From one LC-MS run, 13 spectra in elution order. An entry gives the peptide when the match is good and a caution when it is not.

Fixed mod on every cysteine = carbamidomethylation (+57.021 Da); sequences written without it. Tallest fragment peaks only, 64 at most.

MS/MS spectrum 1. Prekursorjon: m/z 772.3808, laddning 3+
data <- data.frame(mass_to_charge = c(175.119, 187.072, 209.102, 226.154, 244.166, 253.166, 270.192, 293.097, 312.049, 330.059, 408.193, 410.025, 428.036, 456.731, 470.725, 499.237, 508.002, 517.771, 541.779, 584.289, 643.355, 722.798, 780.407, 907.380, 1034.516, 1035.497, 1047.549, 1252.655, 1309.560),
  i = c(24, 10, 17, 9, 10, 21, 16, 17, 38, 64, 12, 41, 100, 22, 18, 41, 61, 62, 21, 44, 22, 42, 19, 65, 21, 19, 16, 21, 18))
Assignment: IRFPEHCGIGIKPCSEEGTK, probability 90%
Modified residues: only the fixed ones
Peak assignments: 907.380 [y8], 270.192 [b2], 643.355 [b5], 780.407 [b6], 470.725 [b7^2+], 499.237 [b8^2+], 584.289 [b10^2+], 209.102 [y4-NH3^2+], 253.166 [b2-NH3]

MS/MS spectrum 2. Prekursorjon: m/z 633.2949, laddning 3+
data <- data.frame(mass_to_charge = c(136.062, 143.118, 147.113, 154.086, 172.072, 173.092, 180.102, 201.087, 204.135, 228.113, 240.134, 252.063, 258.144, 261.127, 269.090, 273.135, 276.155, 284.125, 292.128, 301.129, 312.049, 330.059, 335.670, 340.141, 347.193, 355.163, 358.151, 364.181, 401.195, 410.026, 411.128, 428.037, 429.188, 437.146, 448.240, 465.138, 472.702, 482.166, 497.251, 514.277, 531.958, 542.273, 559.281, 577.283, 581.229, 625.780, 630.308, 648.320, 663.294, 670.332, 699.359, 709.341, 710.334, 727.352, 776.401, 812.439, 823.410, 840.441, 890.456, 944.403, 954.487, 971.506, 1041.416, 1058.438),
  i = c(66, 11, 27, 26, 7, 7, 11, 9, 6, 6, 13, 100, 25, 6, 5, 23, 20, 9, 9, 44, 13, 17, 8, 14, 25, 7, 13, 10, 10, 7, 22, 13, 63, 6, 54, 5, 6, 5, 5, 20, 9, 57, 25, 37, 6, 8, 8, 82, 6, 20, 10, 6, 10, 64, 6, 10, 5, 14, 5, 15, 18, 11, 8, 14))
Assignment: S[Phospho]IYIIGSDELS[Phospho]VDKAK, probability 20%; alternatively SIYIIGS[Phospho]DELS[Phospho]VDKAK, probability 10%; alternatively S[Phospho]IYIIGS[Phospho]DELSVDKAK, probability 5%
The site of the modification is ambiguous.
Peak assignments, taking the likeliest candidate: 147.113 [y1], 670.332 [b5], 727.352 [b6], 1058.438 [b9], 355.163 [y6-H2O^2+], 823.410 [y7-NH3], 709.341 [b6-H2O]

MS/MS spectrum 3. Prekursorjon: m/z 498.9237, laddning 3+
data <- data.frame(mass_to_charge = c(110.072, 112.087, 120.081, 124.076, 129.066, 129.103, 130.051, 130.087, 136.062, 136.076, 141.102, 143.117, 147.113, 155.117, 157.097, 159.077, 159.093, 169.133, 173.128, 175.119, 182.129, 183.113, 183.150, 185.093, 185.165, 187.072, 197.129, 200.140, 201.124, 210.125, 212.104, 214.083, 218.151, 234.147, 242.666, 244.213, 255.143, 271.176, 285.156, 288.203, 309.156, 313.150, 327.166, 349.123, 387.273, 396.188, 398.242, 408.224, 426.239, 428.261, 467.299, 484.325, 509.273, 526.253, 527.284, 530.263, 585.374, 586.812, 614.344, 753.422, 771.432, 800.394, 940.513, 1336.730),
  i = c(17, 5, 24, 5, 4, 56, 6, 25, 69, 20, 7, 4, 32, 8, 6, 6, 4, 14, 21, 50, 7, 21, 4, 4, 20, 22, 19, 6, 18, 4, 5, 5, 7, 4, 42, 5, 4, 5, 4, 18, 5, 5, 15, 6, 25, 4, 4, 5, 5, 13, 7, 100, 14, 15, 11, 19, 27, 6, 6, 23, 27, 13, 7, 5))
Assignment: LSGSVT[Phospho]VGETPVIR, probability 45%; alternatively LSGS[Phospho]VTVGETPVIR, probability 45%; alternatively LS[Phospho]GSVTVGETPVIR, probability 10%
The site of the modification is ambiguous.
Protein match: PTS system glucose-specific EIIA component (crr, W9BB51)
Peak assignments, taking the likeliest candidate: 175.119 [y1], 288.203 [y2], 387.273 [y3], 484.325 [y4], 242.666 [y4^2+], 585.374 [y5], 771.432 [y7], 201.124 [b2], 271.176 [y2-NH3], 467.299 [y4-NH3], 753.422 [y7-H2O], 183.113 [b2-H2O], 327.166 [b4-H2O], 426.239 [b5-H2O], 527.284 [b6-H3PO4], 173.128 [a2], 129.103 [internal VG-CO], 157.097 [internal VG], 159.077 [internal GE-CO], 169.133 [internal PV-CO], 187.072 [internal GE], 197.129 [internal PV], 112.087 [Imm-R-NH3]

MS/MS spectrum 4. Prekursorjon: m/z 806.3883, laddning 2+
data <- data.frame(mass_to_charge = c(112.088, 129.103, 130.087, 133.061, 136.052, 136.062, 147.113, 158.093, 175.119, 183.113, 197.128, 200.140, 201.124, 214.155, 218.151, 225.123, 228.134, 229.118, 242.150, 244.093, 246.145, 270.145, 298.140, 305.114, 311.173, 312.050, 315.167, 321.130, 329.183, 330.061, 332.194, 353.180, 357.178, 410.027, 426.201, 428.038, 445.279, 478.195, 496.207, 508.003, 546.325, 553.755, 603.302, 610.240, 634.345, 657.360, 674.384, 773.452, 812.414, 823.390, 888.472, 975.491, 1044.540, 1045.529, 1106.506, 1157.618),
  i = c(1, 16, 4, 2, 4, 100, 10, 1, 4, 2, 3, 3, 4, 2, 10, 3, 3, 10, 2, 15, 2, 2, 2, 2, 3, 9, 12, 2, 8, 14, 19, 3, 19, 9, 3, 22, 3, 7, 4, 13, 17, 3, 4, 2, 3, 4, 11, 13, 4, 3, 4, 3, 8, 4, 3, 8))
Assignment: IDQLS[Phospho]SDVQTLNAK, probability 80%; alternatively IDQLSS[Phospho]DVQTLNAK, probability 20%
The site of the modification is ambiguous.
Protein match: Major outer membrane lipoprotein Lpp (lpp, A0A378H212)
Peak assignments, taking the likeliest candidate: 147.113 [y1], 218.151 [y2], 332.194 [y3], 445.279 [y4], 546.325 [y5], 674.384 [y6], 773.452 [y7], 888.472 [y8], 229.118 [b2], 357.178 [b3], 129.103 [y1-H2O], 130.087 [y1-NH3], 200.140 [y2-H2O], 315.167 [y3-NH3], 657.360 [y6-NH3], 1044.540 [y10-H3PO4], 1157.618 [y11-H3PO4], 201.124 [a2], 329.183 [a3]

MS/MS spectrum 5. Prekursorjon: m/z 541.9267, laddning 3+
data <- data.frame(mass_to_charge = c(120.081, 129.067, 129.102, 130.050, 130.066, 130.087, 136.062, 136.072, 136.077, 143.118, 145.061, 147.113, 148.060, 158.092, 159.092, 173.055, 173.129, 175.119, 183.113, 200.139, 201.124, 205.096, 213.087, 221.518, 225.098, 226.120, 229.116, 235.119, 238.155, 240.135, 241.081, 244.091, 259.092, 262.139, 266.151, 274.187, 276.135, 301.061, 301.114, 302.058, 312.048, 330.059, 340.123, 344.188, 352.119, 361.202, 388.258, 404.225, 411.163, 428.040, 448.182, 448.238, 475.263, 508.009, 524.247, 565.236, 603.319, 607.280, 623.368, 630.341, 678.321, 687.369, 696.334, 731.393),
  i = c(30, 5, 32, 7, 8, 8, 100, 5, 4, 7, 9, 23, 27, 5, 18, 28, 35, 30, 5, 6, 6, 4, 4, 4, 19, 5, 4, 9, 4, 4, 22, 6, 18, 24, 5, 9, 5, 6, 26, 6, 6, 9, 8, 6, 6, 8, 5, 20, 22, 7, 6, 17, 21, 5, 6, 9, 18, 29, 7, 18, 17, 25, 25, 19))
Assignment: SHDALTAVTS[Phospho]LSVDK, probability 85%; alternatively SHDALTAVT[Phospho]SLSVDK, probability 10%
The site of the modification is ambiguous.
Modified residues: phosphorylation on S10
Protein match: Large ribosomal subunit protein bL32 (rpmF, A6T7E9)
Peak assignments, taking the likeliest candidate: 147.113 [y1], 262.139 [y2], 361.202 [y3], 448.238 [y4], 225.098 [b2], 340.123 [b3], 411.163 [b4], 524.247 [b5], 696.334 [b7], 129.102 [y1-H2O], 130.087 [y1-NH3], 344.188 [y3-NH3], 630.341 [y6-H3PO4], 731.393 [y7-H3PO4], 607.280 [b6-H2O], 678.321 [b7-H2O]

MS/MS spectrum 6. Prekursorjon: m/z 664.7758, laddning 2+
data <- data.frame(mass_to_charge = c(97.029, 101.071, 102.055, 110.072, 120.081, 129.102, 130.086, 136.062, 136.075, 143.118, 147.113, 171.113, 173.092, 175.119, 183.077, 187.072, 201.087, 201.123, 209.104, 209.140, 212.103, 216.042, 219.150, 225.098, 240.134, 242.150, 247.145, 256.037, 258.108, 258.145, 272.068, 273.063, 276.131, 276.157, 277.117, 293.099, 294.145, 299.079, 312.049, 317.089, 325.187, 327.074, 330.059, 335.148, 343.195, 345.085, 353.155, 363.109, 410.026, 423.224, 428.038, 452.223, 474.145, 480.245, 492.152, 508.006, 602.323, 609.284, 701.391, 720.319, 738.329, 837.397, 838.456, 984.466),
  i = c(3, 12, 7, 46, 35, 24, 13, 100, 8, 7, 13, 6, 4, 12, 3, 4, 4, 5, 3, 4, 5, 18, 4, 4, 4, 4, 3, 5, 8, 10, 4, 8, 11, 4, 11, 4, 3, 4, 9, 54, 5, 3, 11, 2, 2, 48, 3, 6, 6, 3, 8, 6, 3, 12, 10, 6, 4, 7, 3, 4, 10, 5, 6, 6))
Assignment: TY[Phospho]FVEEGFEK, probability 99%
Modified residues: phosphorylation on Y2
Protein match: 3-hydroxy-5-phosphonooxypentane-2,4-dione thiolase (lsrF, A6TEB4)
Peak assignments: 147.113 [y1], 276.157 [y2], 423.224 [y3], 480.245 [y4], 609.284 [y5], 738.329 [y6], 837.397 [y7], 984.466 [y8], 345.085 [b2], 492.152 [b3], 129.102 [y1-H2O], 130.086 [y1-NH3], 258.145 [y2-H2O], 720.319 [y6-H2O], 327.074 [b2-H2O], 474.145 [b3-H2O], 317.089 [a2], 102.055 [Imm-E], 120.081 [Imm-F], 136.075 [Imm-Y], 216.042 [Imm-Y(ph)]

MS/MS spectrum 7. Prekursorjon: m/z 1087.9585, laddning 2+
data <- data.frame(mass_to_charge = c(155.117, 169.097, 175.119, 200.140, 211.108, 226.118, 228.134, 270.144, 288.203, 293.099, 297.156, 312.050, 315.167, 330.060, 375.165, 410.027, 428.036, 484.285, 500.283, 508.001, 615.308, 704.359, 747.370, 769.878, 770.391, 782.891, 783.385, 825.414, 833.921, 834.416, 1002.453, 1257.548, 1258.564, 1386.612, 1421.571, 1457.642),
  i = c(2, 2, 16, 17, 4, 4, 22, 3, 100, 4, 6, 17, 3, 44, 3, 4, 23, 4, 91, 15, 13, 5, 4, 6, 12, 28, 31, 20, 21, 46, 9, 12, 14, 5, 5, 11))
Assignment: NLSSFAAEGS[Phospho]ECQVDPDLR, probability 99%
Modified residues: phosphorylation on S10
Peak assignments: 175.119 [y1], 288.203 [y2], 500.283 [y4], 615.308 [y5], 228.134 [b2], 315.167 [b3], 825.414 [y7-NH3], 1257.548 [y11-H3PO4], 1457.642 [y13-H3PO4], 211.108 [b2-NH3], 297.156 [b3-H2O], 200.140 [a2]

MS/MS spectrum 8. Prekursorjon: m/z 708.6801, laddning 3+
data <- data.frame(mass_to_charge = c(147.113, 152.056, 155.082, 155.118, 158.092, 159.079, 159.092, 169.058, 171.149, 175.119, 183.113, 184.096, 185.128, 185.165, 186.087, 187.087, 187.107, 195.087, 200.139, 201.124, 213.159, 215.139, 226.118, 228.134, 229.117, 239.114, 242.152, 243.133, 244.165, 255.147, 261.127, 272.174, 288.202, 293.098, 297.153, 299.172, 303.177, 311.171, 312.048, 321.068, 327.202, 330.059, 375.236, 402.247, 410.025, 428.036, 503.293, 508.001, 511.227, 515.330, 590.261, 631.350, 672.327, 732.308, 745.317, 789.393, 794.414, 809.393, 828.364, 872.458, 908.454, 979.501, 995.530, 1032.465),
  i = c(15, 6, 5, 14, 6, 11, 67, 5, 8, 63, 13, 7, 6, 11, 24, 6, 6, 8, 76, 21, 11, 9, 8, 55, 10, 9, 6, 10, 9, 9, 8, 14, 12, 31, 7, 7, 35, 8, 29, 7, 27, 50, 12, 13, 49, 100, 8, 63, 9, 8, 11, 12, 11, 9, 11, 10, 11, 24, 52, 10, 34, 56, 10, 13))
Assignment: THSGQYATWIANYQQSIR, probability 99%
Modified residues: none
Peak assignments: 175.119 [y1], 288.202 [y2], 375.236 [y3], 503.293 [y4], 631.350 [y5], 794.414 [y6], 908.454 [y7], 979.501 [y8], 239.114 [b2], 511.227 [b5], 745.317 [b7], 1032.465 [b9], 158.092 [y1-NH3], 828.364 [b8-H2O], 299.172 [internal IAN], 159.092 [Imm-W]

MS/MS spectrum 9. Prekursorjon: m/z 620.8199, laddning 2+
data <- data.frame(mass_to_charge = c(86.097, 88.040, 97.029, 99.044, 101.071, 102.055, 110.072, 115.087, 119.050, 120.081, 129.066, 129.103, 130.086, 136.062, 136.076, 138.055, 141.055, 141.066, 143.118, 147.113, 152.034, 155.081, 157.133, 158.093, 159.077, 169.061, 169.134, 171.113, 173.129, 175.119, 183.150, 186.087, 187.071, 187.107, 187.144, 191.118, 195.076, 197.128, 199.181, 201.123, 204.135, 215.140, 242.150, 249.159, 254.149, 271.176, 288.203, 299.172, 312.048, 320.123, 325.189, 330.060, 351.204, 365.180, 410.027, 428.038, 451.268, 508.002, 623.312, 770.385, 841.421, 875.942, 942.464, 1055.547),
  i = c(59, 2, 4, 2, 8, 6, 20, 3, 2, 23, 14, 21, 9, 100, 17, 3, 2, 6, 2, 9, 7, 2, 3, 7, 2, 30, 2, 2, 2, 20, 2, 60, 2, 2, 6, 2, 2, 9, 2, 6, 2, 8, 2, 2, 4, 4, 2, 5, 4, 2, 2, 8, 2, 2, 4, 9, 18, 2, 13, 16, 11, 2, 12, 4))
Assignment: GQLTAFGDYIR, probability 99%
Modified residues: none
Peak assignments: 175.119 [y1], 288.203 [y2], 451.268 [y3], 623.312 [y5], 770.385 [y6], 841.421 [y7], 942.464 [y8], 1055.547 [y9], 186.087 [b2], 299.172 [b3], 169.061 [b2-NH3], 158.093 [a2], 271.176 [a3], 187.144 [internal LT-CO], 197.128 [internal LT-H2O], 215.140 [internal LT], 242.150 [internal QL], 320.123 [internal FGD], 86.097 [Imm-L/I], 88.040 [Imm-D], 101.071 [Imm-Q], 120.081 [Imm-F], 136.076 [Imm-Y]

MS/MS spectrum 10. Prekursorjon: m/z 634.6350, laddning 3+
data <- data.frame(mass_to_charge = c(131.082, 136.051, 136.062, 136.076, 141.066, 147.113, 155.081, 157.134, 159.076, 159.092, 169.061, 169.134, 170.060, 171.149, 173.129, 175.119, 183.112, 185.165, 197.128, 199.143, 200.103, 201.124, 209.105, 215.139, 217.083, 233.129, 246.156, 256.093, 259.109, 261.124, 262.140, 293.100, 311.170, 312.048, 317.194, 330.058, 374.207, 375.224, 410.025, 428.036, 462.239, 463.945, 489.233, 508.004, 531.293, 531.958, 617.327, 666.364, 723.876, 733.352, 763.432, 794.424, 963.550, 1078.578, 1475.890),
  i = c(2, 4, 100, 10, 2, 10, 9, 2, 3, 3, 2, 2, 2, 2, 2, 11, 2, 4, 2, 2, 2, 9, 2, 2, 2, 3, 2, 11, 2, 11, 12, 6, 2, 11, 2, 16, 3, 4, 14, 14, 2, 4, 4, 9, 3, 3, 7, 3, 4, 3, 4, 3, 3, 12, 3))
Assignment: AGAGTDS[Phospho]AIDSLKPYLDK, probability 99%
Modified residues: phosphorylation on S7
Peak assignments: 147.113 [y1], 262.140 [y2], 375.224 [y3], 763.432 [y6], 963.550 [y8], 1078.578 [y9], 200.103 [b3], 617.327 [y5-H2O], 666.364 [y12-H3PO4^2+], 723.876 [y13-H3PO4^2+], 136.076 [Imm-Y]

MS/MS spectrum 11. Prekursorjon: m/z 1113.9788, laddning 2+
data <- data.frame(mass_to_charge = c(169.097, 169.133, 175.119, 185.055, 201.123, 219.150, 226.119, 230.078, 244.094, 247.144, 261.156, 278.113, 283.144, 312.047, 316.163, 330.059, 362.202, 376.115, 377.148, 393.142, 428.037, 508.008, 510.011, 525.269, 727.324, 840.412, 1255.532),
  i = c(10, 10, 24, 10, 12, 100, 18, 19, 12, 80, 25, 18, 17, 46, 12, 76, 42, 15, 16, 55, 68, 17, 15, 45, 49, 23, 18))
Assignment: VFYNDFDANDADLSDYTNK, probability 90%
Modified residues: none
Protein match: Outer membrane protein assembly factor BamA (bamA, A6T4X9)
Peak assignments: 261.156 [y2], 362.202 [y3], 525.269 [y4], 727.324 [y6], 840.412 [y7], 1255.532 [y11], 247.144 [b2], 219.150 [a2], 201.123 [internal LS], 230.078 [internal ND], 278.113 [internal YN], 377.148 [internal NDF], 393.142 [internal YND]

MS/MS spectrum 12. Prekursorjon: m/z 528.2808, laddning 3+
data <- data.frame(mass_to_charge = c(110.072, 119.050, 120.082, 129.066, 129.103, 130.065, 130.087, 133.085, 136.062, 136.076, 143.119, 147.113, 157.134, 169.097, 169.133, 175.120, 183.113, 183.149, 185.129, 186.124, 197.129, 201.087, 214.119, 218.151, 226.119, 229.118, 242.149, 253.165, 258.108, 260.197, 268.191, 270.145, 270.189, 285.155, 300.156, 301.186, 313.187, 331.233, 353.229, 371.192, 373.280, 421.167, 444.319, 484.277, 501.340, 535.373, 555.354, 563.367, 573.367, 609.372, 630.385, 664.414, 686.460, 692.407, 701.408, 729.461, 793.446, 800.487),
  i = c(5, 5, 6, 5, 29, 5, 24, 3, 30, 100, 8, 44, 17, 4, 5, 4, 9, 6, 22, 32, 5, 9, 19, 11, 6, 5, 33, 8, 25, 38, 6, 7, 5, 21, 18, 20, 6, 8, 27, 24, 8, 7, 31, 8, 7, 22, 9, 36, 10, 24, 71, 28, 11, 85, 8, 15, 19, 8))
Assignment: T[Phospho]LRPLEYGEALLK, probability 99%
Modified residues: phosphorylation on T1
Peak assignments: 147.113 [y1], 260.197 [y2], 373.280 [y3], 444.319 [y4], 573.367 [y5], 630.385 [y6], 793.446 [y7], 701.408 [y12^2+], 129.103 [y1-H2O], 130.087 [y1-NH3], 555.354 [y5-H2O], 197.129 [b2-H3PO4], 353.229 [b3-H3PO4], 563.367 [b5-H3PO4], 692.407 [b6-H3PO4], 157.134 [internal AL-CO], 185.129 [internal AL], 201.087 [internal EA], 258.108 [internal GEA], 371.192 [internal GEAL], 136.076 [Imm-Y]
Further peaks fit a co-eluting peptide: NVALEEQAVEAVLAK, 3+, precursor 528.63. Ions: 214.119 [b2], 218.151 [y2], 285.155 [b3], 331.233 [y3], 501.340 [y5], 800.487 [y8]

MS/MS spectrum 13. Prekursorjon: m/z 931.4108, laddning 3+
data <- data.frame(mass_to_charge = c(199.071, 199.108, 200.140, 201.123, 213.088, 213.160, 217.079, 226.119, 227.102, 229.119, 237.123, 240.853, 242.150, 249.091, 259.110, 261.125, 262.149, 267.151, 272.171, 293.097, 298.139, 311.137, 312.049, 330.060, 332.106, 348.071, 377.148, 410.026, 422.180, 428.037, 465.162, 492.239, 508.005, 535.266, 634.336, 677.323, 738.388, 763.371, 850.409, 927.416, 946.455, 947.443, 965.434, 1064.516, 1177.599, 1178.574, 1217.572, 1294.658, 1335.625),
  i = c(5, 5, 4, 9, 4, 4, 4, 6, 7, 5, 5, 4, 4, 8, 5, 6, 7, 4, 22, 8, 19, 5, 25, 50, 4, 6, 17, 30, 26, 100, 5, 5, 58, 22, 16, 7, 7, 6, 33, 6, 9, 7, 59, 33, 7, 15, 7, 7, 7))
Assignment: M[Oxidation]TQPEAVFFDCDGTLVDSEVICSR, probability 90%
Modified residues: oxidation on M1
Peak assignments: 262.149 [y2], 422.180 [y3], 535.266 [y4], 634.336 [y5], 763.371 [y6], 850.409 [y7], 965.434 [y8], 1064.516 [y9], 1177.599 [y10], 249.091 [b2], 377.148 [b3], 947.443 [y8-H2O], 298.139 [internal PEA]

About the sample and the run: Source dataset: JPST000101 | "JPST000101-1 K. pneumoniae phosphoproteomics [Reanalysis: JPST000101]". The sample was prepared from Klebsiella pneumoniae. Recorded for this sample: extract: phosphopeptide enrichment. The peptides result from digestion with trypsin. Spectra were acquired on TripleTOF 5600.